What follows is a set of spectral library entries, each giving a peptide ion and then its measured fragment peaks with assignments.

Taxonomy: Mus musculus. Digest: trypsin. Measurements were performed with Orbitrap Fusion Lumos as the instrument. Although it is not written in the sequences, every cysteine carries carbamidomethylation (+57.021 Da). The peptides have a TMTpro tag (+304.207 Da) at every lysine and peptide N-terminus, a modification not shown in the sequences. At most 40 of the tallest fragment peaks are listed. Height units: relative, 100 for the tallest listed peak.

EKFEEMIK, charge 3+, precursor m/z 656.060
110.072 24
120.082 25 immonium F
136.077 21
173.150 11
175.120 16
230.171 100
233.180 11
295.199 14
297.204 12
305.216 48 tag ion
388.290 34
434.259 39 b1
451.323 90 y1
493.318 10
547.354 17
564.404 35 y2
636.364 41 b5^2
695.447 13 y3
701.882 15 b6^2
767.463 13
824.491 18 y4
858.508 15
903.507 17
906.030 32
906.524 63
987.565 16
988.555 23
1089.612 11
1115.591 14
1117.612 15
1246.661 20
1247.630 20
1248.644 25
1361.727 21
1639.862 15
1644.915 12
1653.891 12
1654.924 27
1655.929 30
1656.919 37
Confidence: 99%

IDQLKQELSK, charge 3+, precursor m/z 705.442
110.072 90
120.081 35
159.092 24
230.172 100
233.180 16
305.216 67 tag ion
323.228 26
388.291 26
390.305 21 a1
416.239 20
418.300 35 b1
451.323 74 y1
476.956 26
484.290 31
493.279 21
519.310 34
533.327 73 b2
538.353 53 y2
582.352 37
606.368 39
609.392 25
620.361 58
633.375 16
634.356 50
651.432 47 y3
661.392 40 b3
677.398 24
690.387 36
732.449 21 b7^2
774.473 36 b4
780.486 27 y4
791.502 25 y8^2
874.503 16
908.542 28 y5
977.592 18
979.590 31
980.100 76
1802.072 20
1804.073 33
1806.064 23
Confidence: 99%

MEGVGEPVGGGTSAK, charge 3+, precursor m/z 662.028
102.056 30 immonium E
110.072 24
136.077 22
169.134 47
173.151 16
197.131 21
230.172 95
233.181 14
305.216 49 tag ion
323.227 31
388.290 21
408.261 14 a1
418.301 20
434.259 30
436.257 16 b1
451.323 98 y1
519.313 16
522.359 31 y2
533.327 100
565.301 18 b2
609.392 32 y3
622.321 42 b3
634.378 47
650.286 15
691.359 50
721.389 44 b4
778.415 55 b5
790.431 24
861.477 21
879.463 24 a6
881.501 26 y7
907.451 83 b6
913.046 27
915.552 45
916.047 68
990.508 25
1663.938 18
1673.975 30
1675.982 48
1677.973 27
Confidence: 99%